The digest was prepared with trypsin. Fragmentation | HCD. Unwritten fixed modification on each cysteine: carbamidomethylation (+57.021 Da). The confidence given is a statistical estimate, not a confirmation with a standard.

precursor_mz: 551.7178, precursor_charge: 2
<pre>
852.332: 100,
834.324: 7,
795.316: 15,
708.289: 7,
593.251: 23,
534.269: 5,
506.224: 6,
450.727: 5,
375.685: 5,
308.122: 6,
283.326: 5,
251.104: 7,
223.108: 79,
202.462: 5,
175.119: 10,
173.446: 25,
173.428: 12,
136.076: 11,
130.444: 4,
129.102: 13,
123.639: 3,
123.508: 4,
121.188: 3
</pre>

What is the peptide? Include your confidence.
SYGSDSESDR (firm, 99%)

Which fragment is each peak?
* 852.33 = y8
* 223.11 = a2
* 593.25 = y5
* 795.32 = y7
* 136.08 = immonium Y
* 175.12 = y1
* 834.32 = y8-H2O
* 708.29 = y6
* 251.10 = b2
* 506.22 = y4
* 308.12 = b3

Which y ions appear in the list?
y1, y4, y5, y6, y7 and y8.

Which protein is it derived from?
NK-tumor recognition protein (Nktr, P30415), residues 1429 to 1438.

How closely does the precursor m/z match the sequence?
A theoretical m/z of 551.7178 puts the error at 0.0 ppm.

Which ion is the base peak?
m/z 852.332 represents y8, namely the last 8 residues (GSDSESDR), charge 1+.